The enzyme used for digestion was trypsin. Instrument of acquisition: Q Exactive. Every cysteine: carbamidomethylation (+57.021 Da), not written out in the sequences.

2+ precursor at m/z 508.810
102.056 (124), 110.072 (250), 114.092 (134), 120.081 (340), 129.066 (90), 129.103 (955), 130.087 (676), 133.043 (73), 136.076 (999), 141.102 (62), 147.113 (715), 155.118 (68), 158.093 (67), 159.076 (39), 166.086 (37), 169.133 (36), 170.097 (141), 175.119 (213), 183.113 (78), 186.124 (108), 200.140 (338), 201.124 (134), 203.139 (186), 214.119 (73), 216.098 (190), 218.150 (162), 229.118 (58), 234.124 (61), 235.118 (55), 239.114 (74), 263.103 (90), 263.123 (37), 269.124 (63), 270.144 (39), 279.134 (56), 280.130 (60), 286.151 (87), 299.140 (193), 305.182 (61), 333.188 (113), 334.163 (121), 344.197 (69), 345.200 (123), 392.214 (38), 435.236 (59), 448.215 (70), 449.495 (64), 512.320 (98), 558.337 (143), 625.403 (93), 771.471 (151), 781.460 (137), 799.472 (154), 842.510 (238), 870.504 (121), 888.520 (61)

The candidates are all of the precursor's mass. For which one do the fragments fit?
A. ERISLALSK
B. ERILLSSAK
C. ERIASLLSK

Answer: B
b and y ions with a match: 3 for A, 9 for B and 3 for C.

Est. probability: 99%
Assigned peaks: 147.113 [y1], 218.150 [y2], 305.182 [y3], 392.214 [y4], 286.151 [b2], 512.320 [b4], 625.403 [b5], 799.472 [b7], 870.504 [b8], 129.103 [y1-18], 130.087 [y1-17], 200.140 [y2-18], 201.124 [y2-17], 269.124 [b2-17], 781.460 [b7-18], 102.056 [a1], 771.471 [a7], 842.510 [a8]